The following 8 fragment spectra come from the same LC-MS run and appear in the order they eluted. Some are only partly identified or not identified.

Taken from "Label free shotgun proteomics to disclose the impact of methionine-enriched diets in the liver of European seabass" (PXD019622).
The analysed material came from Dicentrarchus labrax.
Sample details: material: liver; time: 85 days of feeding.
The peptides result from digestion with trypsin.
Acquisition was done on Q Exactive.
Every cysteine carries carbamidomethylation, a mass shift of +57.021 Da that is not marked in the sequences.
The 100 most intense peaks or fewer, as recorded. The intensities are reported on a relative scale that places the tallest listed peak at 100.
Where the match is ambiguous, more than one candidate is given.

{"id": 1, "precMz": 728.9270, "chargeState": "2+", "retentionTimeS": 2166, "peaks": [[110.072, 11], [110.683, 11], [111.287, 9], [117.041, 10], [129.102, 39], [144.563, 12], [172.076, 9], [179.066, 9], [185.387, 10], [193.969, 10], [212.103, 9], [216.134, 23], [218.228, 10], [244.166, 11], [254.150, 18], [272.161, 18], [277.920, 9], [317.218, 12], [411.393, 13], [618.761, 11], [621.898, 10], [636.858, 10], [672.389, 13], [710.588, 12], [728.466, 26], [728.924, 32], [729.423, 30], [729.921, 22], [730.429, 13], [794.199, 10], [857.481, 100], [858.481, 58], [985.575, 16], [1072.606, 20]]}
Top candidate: IASISKPLTSAAAAR
Match confidence: 0.90
Next best: none close
Peaks accounted for: y9 857.481, y9 13C 858.481, precursor²⁺ 728.924, precursor²⁺ 13C 729.423, int. SK 216.134, precursor²⁺ 13C2 729.921, y11 1072.606, b3 272.161, b3-H2O 254.150, y10 985.575, precursor²⁺ 13C3 730.429, y14²⁺ 672.389, a3 244.166, y13²⁺ 636.858

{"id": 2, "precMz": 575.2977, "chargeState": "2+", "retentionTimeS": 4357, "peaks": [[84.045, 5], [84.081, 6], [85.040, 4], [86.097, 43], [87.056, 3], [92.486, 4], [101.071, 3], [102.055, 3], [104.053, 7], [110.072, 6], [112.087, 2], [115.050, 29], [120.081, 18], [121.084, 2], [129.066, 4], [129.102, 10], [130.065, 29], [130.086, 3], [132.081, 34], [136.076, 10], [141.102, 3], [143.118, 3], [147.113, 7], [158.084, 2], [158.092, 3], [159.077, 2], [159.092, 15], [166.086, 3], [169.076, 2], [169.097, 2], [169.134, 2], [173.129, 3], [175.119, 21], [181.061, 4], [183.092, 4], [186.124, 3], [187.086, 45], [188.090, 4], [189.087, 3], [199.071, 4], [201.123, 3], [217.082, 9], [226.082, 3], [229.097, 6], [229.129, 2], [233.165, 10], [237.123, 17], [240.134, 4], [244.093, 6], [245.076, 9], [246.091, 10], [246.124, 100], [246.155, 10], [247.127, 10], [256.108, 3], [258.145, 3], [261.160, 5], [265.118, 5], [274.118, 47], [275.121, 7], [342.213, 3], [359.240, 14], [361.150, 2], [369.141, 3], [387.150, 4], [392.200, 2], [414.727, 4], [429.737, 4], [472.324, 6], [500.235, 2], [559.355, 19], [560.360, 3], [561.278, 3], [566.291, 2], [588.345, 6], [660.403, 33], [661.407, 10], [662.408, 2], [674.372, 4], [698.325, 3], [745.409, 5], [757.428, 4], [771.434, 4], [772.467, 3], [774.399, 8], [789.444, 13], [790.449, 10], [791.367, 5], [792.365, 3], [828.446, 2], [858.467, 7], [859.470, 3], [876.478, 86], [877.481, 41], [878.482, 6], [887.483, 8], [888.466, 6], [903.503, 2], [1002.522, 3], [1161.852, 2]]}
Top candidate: SWSETSILAR
Match confidence: 0.99
Next best: none close
Peaks accounted for: a2 246.124, y8 876.478, b2 274.118, imm L/I 86.097, y8 13C 877.481, y6 660.403, y1 175.119, y5 559.355, imm W 159.092, y3 359.240, y7 789.444, y2 246.155, a2 13C 247.127, y7 13C 790.449, y6 13C 661.407, int. SE 217.082, y8-H2O 858.467, b2 13C 275.121, y4 472.324, y8 13C2 878.482, imm E-H2O 84.045, int. SE-H2O 199.071, y7-H2O 771.434, y8-H2O²⁺ 429.737, int. SI 201.123, imm E 102.055, int. TS 189.087, y5 13C 560.360, b2-H2O 256.108, int. SI-CO 173.129, y3-NH3 342.213, y1-NH3 158.092, y8-H2O 13C 859.470, imm R-NH3 112.087, precursor-H2O²⁺ 566.291, b3 361.150, y6 13C2 662.408, y2-NH3 229.129

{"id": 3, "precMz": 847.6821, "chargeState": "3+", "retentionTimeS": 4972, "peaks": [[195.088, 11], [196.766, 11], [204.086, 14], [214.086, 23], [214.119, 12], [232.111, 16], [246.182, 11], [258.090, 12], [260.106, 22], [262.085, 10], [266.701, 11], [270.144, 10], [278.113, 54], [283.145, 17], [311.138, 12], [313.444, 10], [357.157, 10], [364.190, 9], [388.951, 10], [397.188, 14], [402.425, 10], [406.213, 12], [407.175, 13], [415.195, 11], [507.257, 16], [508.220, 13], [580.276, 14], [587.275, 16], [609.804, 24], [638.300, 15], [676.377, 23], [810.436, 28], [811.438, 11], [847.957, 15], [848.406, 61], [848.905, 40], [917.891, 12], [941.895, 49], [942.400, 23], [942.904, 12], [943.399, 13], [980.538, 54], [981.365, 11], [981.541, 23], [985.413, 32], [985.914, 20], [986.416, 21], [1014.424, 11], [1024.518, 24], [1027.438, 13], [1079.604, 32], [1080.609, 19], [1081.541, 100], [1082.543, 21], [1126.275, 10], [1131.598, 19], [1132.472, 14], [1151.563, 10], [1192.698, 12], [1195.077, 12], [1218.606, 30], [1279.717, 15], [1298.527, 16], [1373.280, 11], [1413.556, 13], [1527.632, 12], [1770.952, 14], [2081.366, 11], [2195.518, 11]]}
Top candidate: GGYFM[+15.9949]SPCVLDNCRDDMTCVK
Match confidence: 0.90
Next best: none close
Peaks accounted for: b3 278.113, y15²⁺ 941.895, y16²⁺ 985.413, y15²⁺ 13C 942.400, b3-H2O 260.106, y16²⁺ 13C2 986.416, y16²⁺ 13C 985.914, y4 507.257, y10 1298.527, y5 638.300, y18²⁺ 1132.472, y11 1413.556, b5-CH4SO 508.220, y15²⁺ 13C3 943.399, b4-H2O 407.175, y15²⁺ 13C2 942.904, y3 406.213, y5-NH3²⁺ 311.138, y2 246.182, int. PCV 357.157

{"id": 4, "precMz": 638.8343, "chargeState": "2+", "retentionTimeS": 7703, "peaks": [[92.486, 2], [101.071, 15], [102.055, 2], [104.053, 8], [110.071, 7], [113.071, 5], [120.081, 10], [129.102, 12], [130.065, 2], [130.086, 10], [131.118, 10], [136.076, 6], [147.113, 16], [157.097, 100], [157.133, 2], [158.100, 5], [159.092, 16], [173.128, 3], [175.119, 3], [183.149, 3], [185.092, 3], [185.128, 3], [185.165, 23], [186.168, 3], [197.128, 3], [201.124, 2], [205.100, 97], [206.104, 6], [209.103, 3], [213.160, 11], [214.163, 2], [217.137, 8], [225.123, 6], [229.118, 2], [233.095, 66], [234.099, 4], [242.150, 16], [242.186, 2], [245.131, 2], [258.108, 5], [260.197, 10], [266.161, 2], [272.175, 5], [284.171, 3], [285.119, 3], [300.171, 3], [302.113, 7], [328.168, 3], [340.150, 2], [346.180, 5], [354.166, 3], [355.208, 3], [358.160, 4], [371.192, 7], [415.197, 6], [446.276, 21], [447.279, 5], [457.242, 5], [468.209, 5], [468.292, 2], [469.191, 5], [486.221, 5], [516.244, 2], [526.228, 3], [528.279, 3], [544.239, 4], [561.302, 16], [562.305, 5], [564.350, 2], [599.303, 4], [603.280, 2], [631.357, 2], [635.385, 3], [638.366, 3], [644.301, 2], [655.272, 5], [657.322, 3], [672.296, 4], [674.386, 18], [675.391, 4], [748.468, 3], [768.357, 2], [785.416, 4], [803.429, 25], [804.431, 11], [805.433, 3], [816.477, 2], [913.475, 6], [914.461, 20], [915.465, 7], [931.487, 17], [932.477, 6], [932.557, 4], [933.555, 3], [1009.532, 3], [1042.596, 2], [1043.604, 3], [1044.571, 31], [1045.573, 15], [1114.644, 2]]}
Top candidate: TMLQELDWLK
Match confidence: 0.99
Next best: none close
Peaks accounted for: a2 205.100, b2 233.095, y8 1044.571, y6 803.429, y3 446.276, y7-NH3 914.461, y5 674.386, y7 931.487, y4 561.302, y1 147.113, int. LQ 242.150, imm W 159.092, y8 13C 1045.573, imm Q 101.071, y1-H2O 129.102, y6 13C 804.431, y2 260.197, y1-NH3 130.086, imm M 104.053, int. ML-CO 217.137, int. DW 302.113, int. LQE 371.192, y7-NH3 13C 915.465, int. LDW 415.197, y7-H2O 913.475, a2 13C 206.104, b3 346.180, int. WL-CO 272.175, y3 13C 447.279, y7-H2O²⁺ 457.242, y4 13C 562.305, int. QELD 486.221, int. QE 258.108, int. ELD 358.160, b2 13C 234.099, y5 13C 675.391, y6-H2O 785.416, int. ELDW 544.239, int. WL 300.171, b3-H2O 328.168, y6 13C2 805.433, int. LDWL 528.279, int. LD 229.118, imm E 102.055, int. ML 245.131, b5 603.280, y2-H2O 242.186, int. LD-CO 201.124, int. ELD-H2O 340.150

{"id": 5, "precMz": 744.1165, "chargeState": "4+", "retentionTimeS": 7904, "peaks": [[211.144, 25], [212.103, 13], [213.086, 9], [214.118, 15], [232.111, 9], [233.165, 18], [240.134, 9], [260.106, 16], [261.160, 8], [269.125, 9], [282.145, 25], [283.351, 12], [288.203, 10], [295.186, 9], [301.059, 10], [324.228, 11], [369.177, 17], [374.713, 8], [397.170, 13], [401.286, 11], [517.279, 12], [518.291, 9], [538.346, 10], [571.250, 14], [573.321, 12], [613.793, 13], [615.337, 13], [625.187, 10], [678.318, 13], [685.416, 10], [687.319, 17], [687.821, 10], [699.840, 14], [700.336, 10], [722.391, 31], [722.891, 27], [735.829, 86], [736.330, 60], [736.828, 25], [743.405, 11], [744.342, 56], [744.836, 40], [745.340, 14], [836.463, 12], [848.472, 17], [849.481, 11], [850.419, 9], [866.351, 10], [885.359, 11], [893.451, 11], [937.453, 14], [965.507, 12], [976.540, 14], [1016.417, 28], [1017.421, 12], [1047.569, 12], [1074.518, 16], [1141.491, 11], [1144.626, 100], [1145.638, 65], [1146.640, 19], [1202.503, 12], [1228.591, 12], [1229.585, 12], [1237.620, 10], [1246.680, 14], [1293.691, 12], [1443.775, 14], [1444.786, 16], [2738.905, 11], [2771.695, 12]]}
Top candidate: EEGVDGDTVNMAVVNPTTPAQYFHLLR
Match confidence: 0.90
Next best: none close
Peaks accounted for: y9 1144.626, y9 13C 1145.638, int. PAQYFH 744.342, y12²⁺ 722.391, b10 1016.417, y12²⁺ 13C 722.891, y9 13C2 1146.640, y6 848.472, y12 13C 1444.786, int. PAQYFH 13C 745.340, y7 976.540, y12 1443.775, b4-H2O 397.170, b10 13C 1017.421, y8 1047.569, y6 13C 849.481, y3 401.286, y5 685.416, y2 288.203, y4 538.346, y4-NH3²⁺ 261.160

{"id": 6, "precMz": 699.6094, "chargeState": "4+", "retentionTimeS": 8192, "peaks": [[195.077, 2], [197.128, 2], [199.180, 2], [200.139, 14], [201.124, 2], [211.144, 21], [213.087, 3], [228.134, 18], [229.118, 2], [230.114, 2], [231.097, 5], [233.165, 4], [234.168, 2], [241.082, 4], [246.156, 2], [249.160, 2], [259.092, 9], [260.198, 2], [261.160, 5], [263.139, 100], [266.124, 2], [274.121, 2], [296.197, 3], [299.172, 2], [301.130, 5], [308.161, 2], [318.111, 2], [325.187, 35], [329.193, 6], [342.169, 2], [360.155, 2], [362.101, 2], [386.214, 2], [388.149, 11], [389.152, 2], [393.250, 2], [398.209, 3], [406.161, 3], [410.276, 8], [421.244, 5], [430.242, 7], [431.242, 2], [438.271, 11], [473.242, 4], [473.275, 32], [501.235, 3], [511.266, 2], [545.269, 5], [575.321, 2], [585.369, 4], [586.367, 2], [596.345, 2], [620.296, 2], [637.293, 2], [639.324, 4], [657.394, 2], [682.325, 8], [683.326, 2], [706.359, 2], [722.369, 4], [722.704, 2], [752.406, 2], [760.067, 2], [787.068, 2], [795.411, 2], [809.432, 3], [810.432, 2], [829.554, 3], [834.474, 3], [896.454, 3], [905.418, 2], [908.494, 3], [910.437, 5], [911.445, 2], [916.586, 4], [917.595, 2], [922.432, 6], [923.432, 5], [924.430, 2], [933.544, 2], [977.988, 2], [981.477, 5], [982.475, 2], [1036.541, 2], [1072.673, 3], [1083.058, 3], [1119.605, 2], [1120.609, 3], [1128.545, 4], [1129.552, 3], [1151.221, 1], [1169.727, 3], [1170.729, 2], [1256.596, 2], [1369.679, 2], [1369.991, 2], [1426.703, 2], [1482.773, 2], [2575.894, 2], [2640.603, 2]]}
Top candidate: EEFLLPIYHQVAVQFADLHDTPGR
Match confidence: 0.99
Next best: none close
Peaks accounted for: b3-H2O 388.149, b2 259.092, y6 682.325, y4 430.242, y3 329.193, y5 545.269, a2 231.097, y9 981.477, y8 910.437, b2-H2O 241.082, y10 1128.545, y7²⁺ 398.209, b4-H2O 501.235, b3 406.161, y10 13C 1129.552, y9 13C 982.475, y11 1256.596, b3-H2O 13C 389.152, y8 13C 911.445, y4 13C 431.242, y13 1426.703, y11-NH3²⁺ 620.296, y7 795.411, y6 13C 683.326

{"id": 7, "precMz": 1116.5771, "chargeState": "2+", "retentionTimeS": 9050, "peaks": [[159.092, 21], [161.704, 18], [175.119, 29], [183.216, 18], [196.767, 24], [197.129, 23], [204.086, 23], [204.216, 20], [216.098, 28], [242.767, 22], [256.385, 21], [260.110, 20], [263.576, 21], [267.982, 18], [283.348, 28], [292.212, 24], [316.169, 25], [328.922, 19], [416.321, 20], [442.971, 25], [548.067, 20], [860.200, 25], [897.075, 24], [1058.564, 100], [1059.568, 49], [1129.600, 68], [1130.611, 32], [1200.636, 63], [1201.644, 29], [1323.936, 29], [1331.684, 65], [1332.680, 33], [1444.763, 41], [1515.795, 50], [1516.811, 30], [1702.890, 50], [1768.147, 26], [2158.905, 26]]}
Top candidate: SQMALWAIMAAPLIMSNDLR
Match confidence: 0.90
Next best: none close
Peaks accounted for: y9 1058.564, y10 1129.600, y12 1331.684, y11 1200.636, y14 1515.795, y9 13C 1059.568, y13 1444.763, y12 13C 1332.680, y10 13C 1130.611, y14 13C 1516.811, y1 175.119, y11 13C 1201.644, b2 216.098, int. MAL 316.169, imm W 159.092

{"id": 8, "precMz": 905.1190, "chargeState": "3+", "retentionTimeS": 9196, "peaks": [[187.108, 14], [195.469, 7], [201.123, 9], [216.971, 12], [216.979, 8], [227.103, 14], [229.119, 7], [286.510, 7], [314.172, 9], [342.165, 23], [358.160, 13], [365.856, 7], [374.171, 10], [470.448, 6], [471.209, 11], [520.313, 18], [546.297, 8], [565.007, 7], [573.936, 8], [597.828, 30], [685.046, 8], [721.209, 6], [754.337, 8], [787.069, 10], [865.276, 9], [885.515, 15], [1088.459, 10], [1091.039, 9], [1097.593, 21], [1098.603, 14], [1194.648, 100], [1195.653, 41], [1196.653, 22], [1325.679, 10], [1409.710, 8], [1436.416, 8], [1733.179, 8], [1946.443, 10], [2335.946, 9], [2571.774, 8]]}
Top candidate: SVLEDMEDSVLAVMPPDIAAEAAALR
Match confidence: 0.60
Next best: none close
Peaks accounted for: y12 1194.648, y12 13C 1195.653, y12²⁺ 597.828, y12 13C2 1196.653, y11 1097.593, y9 885.515, b2 187.108, y11 13C 1098.603, int. LED 358.160, y13 1325.679